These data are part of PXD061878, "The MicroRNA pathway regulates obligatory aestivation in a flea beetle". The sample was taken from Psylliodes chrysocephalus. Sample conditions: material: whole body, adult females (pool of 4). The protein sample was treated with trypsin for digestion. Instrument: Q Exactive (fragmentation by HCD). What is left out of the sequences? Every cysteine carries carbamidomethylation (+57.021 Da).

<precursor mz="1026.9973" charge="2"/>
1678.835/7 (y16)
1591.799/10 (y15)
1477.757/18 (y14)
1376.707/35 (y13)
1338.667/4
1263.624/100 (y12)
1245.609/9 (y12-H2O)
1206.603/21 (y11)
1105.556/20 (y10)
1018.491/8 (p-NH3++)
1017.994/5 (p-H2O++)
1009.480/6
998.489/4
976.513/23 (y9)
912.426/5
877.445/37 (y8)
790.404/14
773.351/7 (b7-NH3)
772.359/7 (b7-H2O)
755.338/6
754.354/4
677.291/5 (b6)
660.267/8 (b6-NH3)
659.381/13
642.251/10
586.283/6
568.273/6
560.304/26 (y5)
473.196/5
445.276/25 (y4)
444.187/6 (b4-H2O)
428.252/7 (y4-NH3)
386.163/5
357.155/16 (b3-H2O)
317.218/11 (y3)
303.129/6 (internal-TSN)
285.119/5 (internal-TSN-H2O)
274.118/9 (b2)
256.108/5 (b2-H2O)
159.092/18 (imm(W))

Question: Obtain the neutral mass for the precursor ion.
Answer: Subtract 1.00728 from the m/z and multiply the result by 2: 2051.980 Da.

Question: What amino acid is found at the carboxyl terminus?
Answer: Residue: lysine (K).

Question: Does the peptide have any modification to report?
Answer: No, none to report.

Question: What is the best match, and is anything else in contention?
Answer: WSTSNTLGTEVSMVDQGLK
P(correct): 99%

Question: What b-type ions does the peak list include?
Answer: b2 and b6.